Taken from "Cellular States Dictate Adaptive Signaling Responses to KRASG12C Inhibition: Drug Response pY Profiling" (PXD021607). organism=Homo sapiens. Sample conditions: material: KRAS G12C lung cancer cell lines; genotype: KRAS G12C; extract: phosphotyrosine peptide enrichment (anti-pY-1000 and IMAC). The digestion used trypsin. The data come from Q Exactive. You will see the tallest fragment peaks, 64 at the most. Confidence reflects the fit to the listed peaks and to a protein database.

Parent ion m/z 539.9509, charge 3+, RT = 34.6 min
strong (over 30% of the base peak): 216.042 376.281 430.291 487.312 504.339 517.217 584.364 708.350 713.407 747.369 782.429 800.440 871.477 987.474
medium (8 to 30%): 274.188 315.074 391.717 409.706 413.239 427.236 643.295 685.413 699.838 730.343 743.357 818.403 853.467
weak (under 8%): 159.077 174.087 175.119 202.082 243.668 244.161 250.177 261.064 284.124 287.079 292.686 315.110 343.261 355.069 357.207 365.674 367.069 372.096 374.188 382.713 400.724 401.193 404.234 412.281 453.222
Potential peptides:
1) (tmt)-LSPGESAY(ph)QK(tmt) (confidence 0.99)
Monoisotopic mass: 1616.8217 Da | Protein match: Phostensin (PPP1R18, Q6NYC8) | Protein's organism: Homo sapiens | Neutral mass: 1616.831 Da | Residues whose order the peaks leave open: L1-S2, P3-G4
Peak annotations: [(747.369, "y3"), (713.407, "b5"), (504.339, "y2"), (800.440, "b6"), (871.477, "b7"), (376.281, "y1"), (782.429, "b6-H2O"), (430.291, "b2"), (216.042, "immonium Y(ph)"), (584.364, "b4"), (487.312, "y2-NH3"), (685.413, "a5"), (409.706, "y4++"), (853.467, "b7-H2O"), (818.403, "y4"), (730.343, "y3-NH3"), (315.074, "internal AY(ph)"), (453.222, "y5++"), (372.096, "internal Y(ph)Q"), (401.193, "y4-NH3++"), (287.079, "internal AY(ph)-CO"), (374.188, "y3++"), (412.281, "b2-H2O"), (365.674, "y3-NH3++"), (284.124, "internal PGE"), (244.161, "y2-NH3++"), (159.077, "internal SA")]